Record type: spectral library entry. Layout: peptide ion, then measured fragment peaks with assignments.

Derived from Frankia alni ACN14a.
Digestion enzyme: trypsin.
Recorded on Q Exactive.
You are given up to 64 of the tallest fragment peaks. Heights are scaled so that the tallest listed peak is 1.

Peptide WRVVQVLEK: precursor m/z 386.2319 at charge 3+
84.045/0.14 imm. E-H2O
84.081/0.09 imm. K-NH3
86.097/1.00 imm. L/I
101.071/0.10 imm. Q
102.055/0.07 imm. E
110.072/0.03
115.087/0.04
120.081/0.04
129.102/0.15 y1-H2O
130.065/0.06
130.086/0.11 y1-NH3
132.081/0.11
143.082/0.03
147.113/0.21 y1
157.134/0.03
158.093/0.04
159.092/0.07 imm. W
170.060/0.26
175.119/0.25
183.112/0.09
185.165/0.12
201.124/0.14
213.160/0.08
215.139/0.04
225.043/0.03
228.134/0.03
229.118/0.15
240.134/0.03
243.135/0.03
248.655/0.08
257.169/0.06
258.144/0.14 y2-H2O
258.653/0.05
271.168/0.03 b4^2
276.156/0.10 y2
312.686/0.03
314.181/0.03
326.159/0.04 b2-NH3
326.682/0.05 b5-NH3^2
331.209/0.21
342.202/0.03 internal VLE
343.188/0.09 b2
359.240/0.03
375.228/0.03
389.240/0.12 y3
390.207/0.03
413.252/0.03
414.259/0.04 a3
430.278/0.29
442.255/0.10 b3
477.290/0.06 y8-NH3^2
485.805/0.03 y8^2
488.310/0.09 y4
503.295/0.04
513.326/0.06 a4
516.296/0.15
541.326/0.11 b4
543.362/0.28
558.352/0.03
599.342/0.04 y5-NH3
616.365/0.03 y5
640.370/0.04
658.388/0.27
669.385/0.06 b5
Confidence: very high, 99%

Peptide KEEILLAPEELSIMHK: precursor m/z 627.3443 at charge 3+
130.086/0.12 y1-NH3
136.076/0.33
147.113/0.18 y1
169.097/0.10 internal AP
175.119/0.28
187.144/0.16
191.118/0.42
197.164/0.10
199.108/0.43 internal PE-CO
215.140/0.16
219.113/0.17
227.103/0.58 internal PE
235.145/0.14
240.134/0.14 b2-H2O
258.144/0.10 b2
259.092/0.11 internal EE
266.161/0.21 y2-H2O
269.106/0.15 internal MH
276.134/0.38
279.097/0.12
284.172/0.42 y2
356.143/0.44 internal PEE
372.175/0.13 internal EEI
415.212/0.34 y3
458.232/0.15
469.228/0.24 internal PEEL
485.261/0.11 internal EEIL
500.272/0.25 b4
524.266/0.12
528.299/0.18 y4
533.275/0.19 y9-H2O^2
542.279/1.00 y9^2
558.335/0.13
574.294/0.11
578.307/0.10
585.365/0.13 a5
613.356/0.82 b5
615.329/0.62 y5
629.289/0.38
684.392/0.25
693.390/0.12
698.450/0.14 a6
714.379/0.10
721.361/0.13
726.441/0.71 b6
728.414/0.45 y6
742.373/0.45
769.486/0.13 a7
772.485/0.10
797.477/0.88 b7
807.435/0.28
839.445/0.17 y7-H2O
841.447/0.16
857.456/0.56 y7
906.502/0.23
912.471/0.11
937.458/0.10
968.486/0.15 y8-H2O
986.498/0.46 y8
1034.561/0.41
1077.515/0.13
1083.551/0.73 y9
1152.619/0.10 b10
1154.601/0.12
Confidence: very high, 99%

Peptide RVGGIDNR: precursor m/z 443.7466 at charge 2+
70.066/0.08
86.097/0.02 imm. L/I
88.040/0.02 imm. D
101.072/0.02
102.055/0.01
112.087/0.09 imm. R-NH3
115.087/0.02
129.066/0.03
140.082/0.02
157.108/0.05 y1-H2O
158.092/0.03 y1-NH3
169.134/0.04
175.119/0.15 y1
211.155/0.05
222.656/0.07
239.150/0.02 b2-NH3
255.109/0.03
272.136/0.15 y2-NH3
289.162/1.00 y2
315.688/0.01
370.135/0.01
370.216/0.03 b4
414.227/0.02
426.720/0.04
434.740/0.03 parent-H2O^2
435.233/0.24 parent-NH3^2
455.307/0.04 a5
466.279/0.01 b5-NH3
483.304/0.05 b5
500.331/0.02
509.319/0.02
526.347/0.09
581.304/0.11 b6-NH3
598.331/0.60 b6
613.338/0.02
631.316/0.06 y6
712.374/0.02 b7
713.363/0.02 y7-NH3
730.384/0.05 y7
Confidence: very high, 99%

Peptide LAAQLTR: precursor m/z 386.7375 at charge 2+
70.066/0.16
72.082/0.14
74.061/0.04 imm. T
81.964/0.02
84.045/0.04 imm. Q-NH3
84.081/0.02
86.097/1.00 imm. L/I
101.071/0.03 imm. Q
102.056/0.10
110.072/0.11
112.087/0.03 imm. R-NH3
113.071/0.03
115.087/0.03 internal AA-CO
120.081/0.02
129.102/0.04
131.082/0.10
134.045/0.07
136.075/0.02
141.066/0.03
143.081/0.03 internal AA
155.082/0.03
157.134/0.32 a2
158.092/0.05 y1-NH3
159.077/0.08
173.092/0.02
175.119/0.29 y1
181.096/0.02
183.076/0.03
183.113/0.02
185.129/0.22 b2
185.165/0.08
187.145/0.04 internal LT-CO
189.087/0.03
197.128/0.02 internal LT-H2O
200.103/0.06 internal AQ
201.124/0.04
213.159/0.03
215.139/0.09 internal LT
217.082/0.04
221.103/0.02
229.118/0.02
250.153/0.02 y4-H2O^2
257.162/0.02
270.109/0.04
271.177/0.02
272.172/0.03
274.188/0.07
276.167/0.05 y2
288.202/0.04
310.141/0.03
389.251/0.11 y3
414.227/0.01
444.294/0.05
462.254/0.02
486.340/0.14
500.282/0.02 y4-NH3
517.311/0.08 y4
559.318/0.07
560.309/0.03
569.341/0.04
588.347/0.28 y5
615.383/0.09
658.384/0.02
659.383/0.12 y6
Confidence: high, 95%